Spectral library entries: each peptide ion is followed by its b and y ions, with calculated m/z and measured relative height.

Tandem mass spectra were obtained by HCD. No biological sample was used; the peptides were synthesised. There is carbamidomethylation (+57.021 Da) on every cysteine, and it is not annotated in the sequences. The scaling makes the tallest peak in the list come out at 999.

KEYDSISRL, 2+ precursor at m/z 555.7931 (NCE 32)
1. (258.14,60) b2
2. (375.24,80) y3
3. (421.21,40) b3
4. (488.32,60) y4
5. (490.25,40) b8++
6. (536.24,80) b4
7. (575.35,430) y5
8. (690.38,310) y6
9. (736.35,30) b6
10. (853.44,999) y7
11. (982.48,839) y8

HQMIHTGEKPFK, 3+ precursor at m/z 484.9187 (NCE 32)
1. (147.11,511) y1
2. (266.12,566) b2
3. (294.18,189) y2
4. (324.16,555) b5++
5. (353.20,33) y6++
6. (374.68,200) b6++
7. (391.23,744) y3
8. (397.17,511) b3
9. (403.19,44) b7++
10. (403.72,155) y7++
11. (467.71,155) b8++
12. (472.25,189) y8++
13. (510.25,999) b4
14. (519.33,178) y4
15. (528.80,33) y9++
16. (531.76,178) b9++
17. (580.29,78) b10++
18. (594.32,100) y10++
19. (647.31,144) b5
20. (648.37,44) y5
21. (653.82,166) b11++
22. (658.34,122) y11++
23. (705.39,411) y6
24. (748.36,22) b6
25. (805.38,11) b7
26. (806.44,566) y7
27. (934.42,78) b8
28. (943.50,111) y8
29. (1056.58,33) y9
30. (1062.51,33) b9

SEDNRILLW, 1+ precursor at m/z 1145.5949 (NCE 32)
1. (318.18,10) y2
2. (332.11,30) b3
3. (602.25,160) b5
4. (700.45,30) y5
5. (715.34,60) b6
6. (814.49,999) y6
7. (828.42,90) b7
8. (929.52,130) y7
9. (941.51,220) b8

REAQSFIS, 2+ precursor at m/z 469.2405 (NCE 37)
1. (106.05,140) y1
2. (219.13,140) y2
3. (243.13,50) b4++
4. (286.15,60) b2
5. (286.64,50) b5++
6. (357.19,60) b3
7. (485.25,300) b4
8. (572.28,999) b5
9. (719.35,999) b6
10. (832.43,50) b7

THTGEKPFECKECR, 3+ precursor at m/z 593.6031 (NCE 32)
1. (175.12,50) y1
2. (239.11,999) b2
3. (335.15,170) y2
4. (340.16,100) b3
5. (376.66,60) y5++
6. (464.19,90) y3
7. (526.23,50) b5
8. (563.24,210) y8++
9. (592.29,70) y4
10. (594.26,310) b10++
11. (627.29,230) y9++
12. (720.32,340) y11++
13. (752.32,190) y5
14. (770.85,779) y12++
15. (881.36,150) y6
16. (1028.43,90) y7
17. (1125.48,549) y8

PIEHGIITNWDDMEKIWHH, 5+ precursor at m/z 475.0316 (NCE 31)
1. (156.08,999) y1
2. (211.14,40) b2
3. (239.13,60) b4++
4. (267.64,80) b5++
5. (293.14,110) y2
6. (296.65,20) y4++
7. (324.18,140) b6++
8. (340.19,30) b3
9. (360.70,40) y5++
10. (380.72,120) b7++
11. (425.22,60) y6++
12. (431.25,80) b8++
13. (466.21,10) y10+++
14. (477.25,60) b4
15. (479.21,160) y3
16. (488.27,90) b9++
17. (490.74,130) y7++
18. (534.27,210) b5
19. (548.26,320) y8++
20. (592.30,140) y4
21. (605.77,270) y9++
22. (647.35,350) b6
23. (698.81,30) y10++
24. (720.39,80) y5
25. (760.44,130) b7
26. (849.44,50) y6
27. (861.48,30) b8
28. (975.53,20) b9

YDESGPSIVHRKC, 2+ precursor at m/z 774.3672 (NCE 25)
1. (179.05,40) y1
2. (279.10,130) b2
3. (307.14,80) y2
4. (408.14,80) b3
5. (463.24,180) y3
6. (495.17,50) b4
7. (498.77,130) y8++
8. (527.28,210) y9++
9. (552.19,40) b5
10. (570.80,390) y10++
11. (600.30,280) y4
12. (621.30,30) b11++
13. (635.32,999) y11++
14. (685.35,859) b12++
15. (692.84,180) y12++
16. (699.37,330) y5
17. (812.46,50) y6
18. (849.36,50) b8
19. (899.49,40) y7
20. (948.43,60) b9
21. (996.54,230) y8
22. (1053.56,140) y9
23. (1085.49,90) b10
24. (1140.59,110) y10
25. (1241.59,50) b11

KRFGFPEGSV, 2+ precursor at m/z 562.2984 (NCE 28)
1. (118.09,200) y1
2. (205.12,360) y2
3. (262.14,120) y3
4. (285.20,60) b2
5. (318.68,10) b5++
6. (367.21,130) b6++
7. (391.18,30) y4
8. (431.73,529) b7++
9. (460.24,350) b8++
10. (488.24,659) y5
11. (503.76,999) b9++
12. (635.30,40) y6
13. (636.36,889) b5
14. (733.41,90) b6
15. (839.39,40) y8
16. (862.46,539) b7
17. (919.48,430) b8
18. (995.49,80) y9
19. (1006.51,160) b9

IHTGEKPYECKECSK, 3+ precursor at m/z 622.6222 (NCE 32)
1. (147.11,160) y1
2. (234.14,50) y2
3. (251.15,889) b2
4. (352.20,80) b3
5. (394.18,80) y3
6. (406.18,50) y6++
7. (523.22,70) y4
8. (538.26,40) b5
9. (600.75,170) y9++
10. (651.31,80) y5
11. (664.80,140) y10++
12. (757.83,240) y12++
13. (808.36,999) y13++
14. (811.34,180) y6
15. (876.89,50) y14++
16. (940.39,140) y7
17. (1103.45,90) y8
18. (1200.50,430) y9

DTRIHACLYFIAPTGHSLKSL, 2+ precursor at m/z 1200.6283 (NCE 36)
1. (110.07,829) imm H
2. (347.23,358) y3
3. (373.18,302) b3
4. (460.31,94) y4
5. (486.27,170) b4
6. (547.34,245) y5
7. (623.33,302) b5
8. (639.31,679) b10++
9. (684.40,283) y6
10. (694.36,226) b6
11. (695.85,320) b11++
12. (731.37,320) b12++
13. (741.43,132) y7
14. (842.47,94) y8
15. (854.39,151) b7
16. (927.46,509) b16++
17. (939.53,999) y9
18. (967.48,226) b8
19. (970.98,528) b17++
20. (1010.56,622) y10
21. (1027.52,189) b18++
22. (1091.56,396) b19++
23. (1123.65,132) y11
24. (1130.54,434) b9
25. (1135.08,113) b20++
26. (1143.11,396) y20++
27. (1277.61,396) b10
28. (1390.69,339) b11
29. (1461.73,584) b12

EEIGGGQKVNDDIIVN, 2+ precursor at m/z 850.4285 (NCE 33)
1. (133.06,769) y1
2. (232.13,949) y2
3. (259.09,749) b2
4. (345.21,80) y3
5. (372.18,180) b3
6. (429.20,40) b4
7. (486.22,20) b5
8. (506.76,40) b10++
9. (543.24,40) b6
10. (564.27,50) b11++
11. (621.78,999) b12++
12. (671.30,110) b7
13. (678.33,120) b13++
14. (799.39,90) b8
15. (898.46,270) b9
16. (1012.51,80) b10
17. (1029.56,10) y9
18. (1127.53,100) b11
19. (1214.64,10) y11
20. (1242.56,949) b12
21. (1328.68,50) y13
22. (1355.64,500) b13
23. (1441.76,10) y14
24. (1468.73,150) b14

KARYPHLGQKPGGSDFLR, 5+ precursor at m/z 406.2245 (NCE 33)
1. (175.12,965) y1
2. (200.14,34) b2
3. (218.14,34) y3++
4. (288.20,999) y2
5. (356.24,17) b3
6. (377.21,356) b6++
7. (426.25,34) b11+++
8. (433.75,68) b7++
9. (435.27,237) y3
10. (445.25,34) b12+++
11. (462.26,68) b8++
12. (493.27,34) b14+++
13. (519.30,34) b4
14. (526.29,169) b9++
15. (531.61,51) b15+++
16. (550.30,51) y4
17. (581.30,17) y11++
18. (590.34,34) b10++
19. (616.36,34) b5
20. (753.42,34) b6
21. (848.43,68) y8
22. (1051.58,34) b9